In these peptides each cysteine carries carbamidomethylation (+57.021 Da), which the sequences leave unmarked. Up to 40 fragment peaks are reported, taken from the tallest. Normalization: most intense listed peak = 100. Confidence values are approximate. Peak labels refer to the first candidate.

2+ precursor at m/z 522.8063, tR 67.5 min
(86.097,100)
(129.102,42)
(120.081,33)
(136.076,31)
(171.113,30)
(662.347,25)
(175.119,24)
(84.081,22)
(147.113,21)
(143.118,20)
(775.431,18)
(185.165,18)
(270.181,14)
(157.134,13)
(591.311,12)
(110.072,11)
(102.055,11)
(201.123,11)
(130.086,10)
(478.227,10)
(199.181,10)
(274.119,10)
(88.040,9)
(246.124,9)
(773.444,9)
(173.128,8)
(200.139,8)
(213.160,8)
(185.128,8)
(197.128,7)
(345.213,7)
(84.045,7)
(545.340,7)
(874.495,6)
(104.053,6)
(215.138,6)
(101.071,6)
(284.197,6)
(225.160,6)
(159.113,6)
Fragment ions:
175.119 → y1 +R
478.227 → y4 +TSD
591.311 → y5 +L
662.347 → y6 +A
775.431 → y7 +L
874.495 → y8 +V
171.113 → b2 +VA
270.181 → b3 +V
143.118 → a2
157.134 → LA-CO internal
185.128 → LA internal
185.165 → VL-CO internal
197.128 → LT-H2O internal
213.160 → VL internal
215.138 → LT internal
284.197 → AVL internal
86.097 → immonium L/I
88.040 → immonium D
Shortlist:
#1 VAVLALTSDR [99%]
Mods: none
Elemental formula: C45H81N13O15
Precursor error: +0.5 ppm
Bond coverage: 6 of 9
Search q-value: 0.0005

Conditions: The peptides come from proteins digested with trypsin.